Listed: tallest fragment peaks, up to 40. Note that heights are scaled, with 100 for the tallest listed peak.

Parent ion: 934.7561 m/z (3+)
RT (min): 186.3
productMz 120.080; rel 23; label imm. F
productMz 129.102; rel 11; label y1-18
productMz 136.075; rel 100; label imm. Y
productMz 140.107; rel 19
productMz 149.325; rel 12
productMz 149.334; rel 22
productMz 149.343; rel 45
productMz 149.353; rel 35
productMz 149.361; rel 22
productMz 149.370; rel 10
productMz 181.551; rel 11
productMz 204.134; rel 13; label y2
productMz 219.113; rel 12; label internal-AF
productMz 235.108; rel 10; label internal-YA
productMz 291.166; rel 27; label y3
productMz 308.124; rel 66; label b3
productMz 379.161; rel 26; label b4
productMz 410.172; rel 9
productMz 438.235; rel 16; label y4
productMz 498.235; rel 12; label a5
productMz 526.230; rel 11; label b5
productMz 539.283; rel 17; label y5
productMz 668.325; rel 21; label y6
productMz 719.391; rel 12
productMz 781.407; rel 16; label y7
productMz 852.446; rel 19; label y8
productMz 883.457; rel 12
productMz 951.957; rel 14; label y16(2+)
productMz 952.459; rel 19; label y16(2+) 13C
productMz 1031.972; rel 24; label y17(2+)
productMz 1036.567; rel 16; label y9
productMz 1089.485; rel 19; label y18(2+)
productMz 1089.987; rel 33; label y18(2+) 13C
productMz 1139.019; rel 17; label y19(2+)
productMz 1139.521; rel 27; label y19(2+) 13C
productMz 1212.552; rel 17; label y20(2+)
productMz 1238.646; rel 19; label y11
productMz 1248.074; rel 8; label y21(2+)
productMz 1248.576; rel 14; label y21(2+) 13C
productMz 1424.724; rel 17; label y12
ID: SGYAFVDC[Carbamidomethyl]PDEHWAMK[Propionyl]AIETFSGK
Chance of being right: 90%
Modified residues: carbamidomethylation on C8 and propionylation on K16
Elemental formula: C126H180N30O39S2
Monoisotopic mass: 2801.2465 Da
Explained intensity: 76%
Bond coverage: 16 of 23
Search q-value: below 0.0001
Source protein: Insulin-like growth factor 2 mRNA-binding protein 1 (IGF2BP1, Q9NZI8)
Residues: 37-60
Species: Homo sapiens
Order not fixed by the main ion series: S1-Y3, P9-H12, A14-M15, G23-K24

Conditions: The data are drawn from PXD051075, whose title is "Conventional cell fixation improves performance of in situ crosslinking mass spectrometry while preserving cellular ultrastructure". Organisms in this study: Escherichia coli and Homo sapiens. The sample: strain: A549; material: cells; treatment: 4% formaldehyde fixation; dose: 1 mM labeling reagent; time: 30 min labeling; medium: Ham's F-12K with 10% FBS. For digestion, trypsin was used. Recorded with HCD fragmentation (instrument: Orbitrap Eclipse).